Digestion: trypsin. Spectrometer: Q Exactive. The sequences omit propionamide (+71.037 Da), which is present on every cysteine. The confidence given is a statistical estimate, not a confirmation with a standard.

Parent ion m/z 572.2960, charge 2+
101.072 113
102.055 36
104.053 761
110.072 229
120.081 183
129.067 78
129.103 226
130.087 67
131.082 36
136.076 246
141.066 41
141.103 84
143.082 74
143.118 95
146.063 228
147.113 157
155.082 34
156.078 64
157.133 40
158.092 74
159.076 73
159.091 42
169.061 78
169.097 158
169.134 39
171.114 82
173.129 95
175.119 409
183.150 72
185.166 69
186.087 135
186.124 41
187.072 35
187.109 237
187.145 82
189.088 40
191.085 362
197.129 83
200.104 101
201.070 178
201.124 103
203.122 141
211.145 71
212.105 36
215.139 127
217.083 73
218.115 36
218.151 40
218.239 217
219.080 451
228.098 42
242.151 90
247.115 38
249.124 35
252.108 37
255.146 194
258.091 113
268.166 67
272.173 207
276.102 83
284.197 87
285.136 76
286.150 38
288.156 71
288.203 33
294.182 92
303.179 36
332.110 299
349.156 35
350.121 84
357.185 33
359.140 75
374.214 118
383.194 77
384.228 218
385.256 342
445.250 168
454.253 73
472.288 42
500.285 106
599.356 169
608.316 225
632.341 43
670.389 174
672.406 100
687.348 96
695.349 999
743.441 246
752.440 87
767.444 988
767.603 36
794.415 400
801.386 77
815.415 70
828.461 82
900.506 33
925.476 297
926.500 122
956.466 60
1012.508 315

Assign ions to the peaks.
175.119 = y1 +R | 272.173 = y2 +P | 385.256 = y3 +I | 500.285 = y4 +D | 599.356 = y5 +V | 670.389 = y6 +A | 767.444 = y7 +P | 384.228 = y7 2+ | 219.080 = b2 +MS | 276.102 = b3 +G | 158.092 = y1-NH3 | 255.146 = y2-NH3 | 454.253 = y9-H2O 2+ | 201.070 = b2-H2O | 258.091 = b3-H2O | 359.140 = b4-H2O | 191.085 = a2 | 268.166 = internal-PAV | 383.194 = internal-PAVD | 104.053 = immonium M

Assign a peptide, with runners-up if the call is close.
MSGTPAVDIPR
ID confidence: 0.99
Could also be: none close

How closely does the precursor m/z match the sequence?
The deviation from the calculated m/z of 572.2950 is +1.8 ppm.

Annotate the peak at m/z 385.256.
m/z 385.256 is identified as y3, representing the last 3 residues (IPR), charge 1+.